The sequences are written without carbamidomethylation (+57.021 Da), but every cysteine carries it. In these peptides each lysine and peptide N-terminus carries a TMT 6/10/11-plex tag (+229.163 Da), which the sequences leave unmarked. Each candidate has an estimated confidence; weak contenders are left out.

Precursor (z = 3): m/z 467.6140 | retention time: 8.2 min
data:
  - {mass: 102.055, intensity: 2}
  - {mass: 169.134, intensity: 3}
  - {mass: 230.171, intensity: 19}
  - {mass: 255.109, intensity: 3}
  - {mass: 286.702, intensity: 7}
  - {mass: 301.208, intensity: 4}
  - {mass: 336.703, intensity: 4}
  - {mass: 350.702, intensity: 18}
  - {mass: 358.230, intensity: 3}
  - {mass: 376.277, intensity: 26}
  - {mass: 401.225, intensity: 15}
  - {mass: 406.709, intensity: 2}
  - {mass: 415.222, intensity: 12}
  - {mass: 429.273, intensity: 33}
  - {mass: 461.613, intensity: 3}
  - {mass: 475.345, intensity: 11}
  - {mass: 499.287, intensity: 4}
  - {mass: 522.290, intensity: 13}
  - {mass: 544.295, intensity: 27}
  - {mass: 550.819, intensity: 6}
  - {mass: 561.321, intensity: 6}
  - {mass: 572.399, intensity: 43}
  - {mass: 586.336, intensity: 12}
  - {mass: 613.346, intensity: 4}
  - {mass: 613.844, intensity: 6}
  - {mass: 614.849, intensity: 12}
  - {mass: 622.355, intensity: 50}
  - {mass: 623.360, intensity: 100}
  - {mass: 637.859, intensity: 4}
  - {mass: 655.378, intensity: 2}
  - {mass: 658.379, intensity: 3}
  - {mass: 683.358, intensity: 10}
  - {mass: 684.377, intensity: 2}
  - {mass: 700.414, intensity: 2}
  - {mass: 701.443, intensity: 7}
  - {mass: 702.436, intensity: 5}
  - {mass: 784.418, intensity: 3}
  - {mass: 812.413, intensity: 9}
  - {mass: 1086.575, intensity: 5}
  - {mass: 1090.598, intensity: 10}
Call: AGADREPVK [confident, 99%]
Mass error: +0.9 ppm
Explained intensity: 39%
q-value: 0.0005
Protein: Uncharacterized protein (CHLRE_11g482001v5, A0A2K3D8S7)
Measured neutral mass: 1399.820 Da
Annotation:
m/z 102.06: immonium E
m/z 230.17: whole tag
m/z 286.70: y3++
m/z 301.21: b1
m/z 350.70: b5++
m/z 358.23: b2
m/z 376.28: y1
m/z 406.71: b6-NH3++
m/z 415.22: b6++
m/z 461.61: p-H2O+++
m/z 475.35: y2
m/z 544.30: b4
m/z 550.82: y8++
m/z 572.40: y3
m/z 701.44: y4
m/z 812.41: b6-NH3

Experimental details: Material from Chlamydomonas reinhardtii was analysed. Sample conditions: material: extracellular vesicles from culture medium. The protease used was trypsin. Fragment spectra were generated by HCD and measured on Orbitrap Fusion.